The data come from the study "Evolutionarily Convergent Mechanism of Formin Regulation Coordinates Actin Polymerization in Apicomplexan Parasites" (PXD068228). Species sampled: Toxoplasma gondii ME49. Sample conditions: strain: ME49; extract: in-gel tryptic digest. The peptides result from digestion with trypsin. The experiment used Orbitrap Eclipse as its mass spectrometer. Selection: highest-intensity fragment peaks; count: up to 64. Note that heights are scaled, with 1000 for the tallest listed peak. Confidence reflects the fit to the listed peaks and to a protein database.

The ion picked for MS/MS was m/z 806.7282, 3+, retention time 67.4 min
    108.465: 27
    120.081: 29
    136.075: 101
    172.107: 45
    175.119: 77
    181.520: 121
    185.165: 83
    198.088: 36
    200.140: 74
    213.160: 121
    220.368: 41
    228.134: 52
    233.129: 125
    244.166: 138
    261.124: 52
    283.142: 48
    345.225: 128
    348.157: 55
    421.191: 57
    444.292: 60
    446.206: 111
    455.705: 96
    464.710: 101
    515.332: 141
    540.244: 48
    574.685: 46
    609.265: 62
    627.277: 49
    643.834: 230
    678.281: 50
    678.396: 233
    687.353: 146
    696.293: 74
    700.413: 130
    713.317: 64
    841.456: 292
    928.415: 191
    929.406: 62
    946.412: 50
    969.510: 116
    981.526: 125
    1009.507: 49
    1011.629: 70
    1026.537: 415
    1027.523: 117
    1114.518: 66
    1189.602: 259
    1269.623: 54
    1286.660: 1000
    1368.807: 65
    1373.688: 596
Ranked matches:
  QAATANSSQSVSPYGQYYAVAVR (99%)
Chemical formula: C105H160N30O36; Theoretical neutral mass: 2417.1612 Da; Share of listed intensity explained: 74%; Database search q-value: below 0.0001; Source protein: Zinc finger (CCCH type) motif-containing protein (TGME49_268570, S8GIG3); Taxon: Toxoplasma gondii; Observed mass: 2417.163 Da; Order not fixed by the main ion series: Q1-S10, A21-V22
Fragment matches: y11 (1286.660), y12 (1373.688), y9 (1026.537), y7 (841.456), y10 (1189.602), y6 (678.396), y11++ (643.834), b10-H2O (928.415), y12++ (687.353), y5 (515.332), y3 (345.225), PY-CO internal (233.129), y8 (969.510), PYGQ internal (446.206), immonium Y (136.075), y1 (175.119), b12-H2O (1114.518), b8-H2O (713.317), b10-NH3 (929.406), PYGQY internal (609.265), y4 (444.292), SPY internal (348.157), y11-NH3 (1269.623), PY internal (261.124), b10 (946.412), b7-NH3 (627.277), y9-NH3 (1009.507), b6-NH3 (540.244), a2 (172.107)